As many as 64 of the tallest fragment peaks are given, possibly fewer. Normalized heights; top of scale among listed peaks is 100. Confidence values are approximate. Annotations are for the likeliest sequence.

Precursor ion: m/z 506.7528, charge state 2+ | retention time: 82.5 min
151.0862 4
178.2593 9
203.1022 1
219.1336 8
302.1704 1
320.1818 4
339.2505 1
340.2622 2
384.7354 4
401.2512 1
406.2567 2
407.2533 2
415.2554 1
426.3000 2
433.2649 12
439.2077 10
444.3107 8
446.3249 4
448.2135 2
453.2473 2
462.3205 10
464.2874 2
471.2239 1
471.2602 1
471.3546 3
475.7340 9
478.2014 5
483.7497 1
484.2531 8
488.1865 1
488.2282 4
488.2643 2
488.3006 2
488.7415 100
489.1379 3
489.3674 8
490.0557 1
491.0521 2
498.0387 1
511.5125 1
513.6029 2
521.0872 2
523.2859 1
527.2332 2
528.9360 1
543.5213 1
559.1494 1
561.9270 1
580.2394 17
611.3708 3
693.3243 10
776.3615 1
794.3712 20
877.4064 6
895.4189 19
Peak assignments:
m/z 794.3712: b7
m/z 895.4189: b8
m/z 580.2394: b5
m/z 433.2649: y4
m/z 693.3243: b6
m/z 219.1336: y2
m/z 877.4064: b8-H2O
m/z 320.1818: y3
m/z 302.1704: y3-H2O
m/z 776.3615: b7-H2O
m/z 415.2554: y4-H2O
Suggested sequence: DPYGFLTTV - confident
Modified residues: none
Molecular formula: C48H69N9O15
Calculated monoisotopic mass: 1011.4913 Da
Mass error: -0.3 ppm
Bonds covered: 4 of 8
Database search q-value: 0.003
Organism: Homo sapiens
Observed mass: 1011.491 Da
Order not shown by the fragments: D1-F5

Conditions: Organism: Homo sapiens. Recorded for this sample: material: brain tumor tissue; clinical group: medulloblastoma; extract: HLA class I immunoprecipitation (W6/32). Sample preparation did not include digestion with a protease. Acquisition details: instrument Orbitrap Fusion Lumos, fragmentation CID.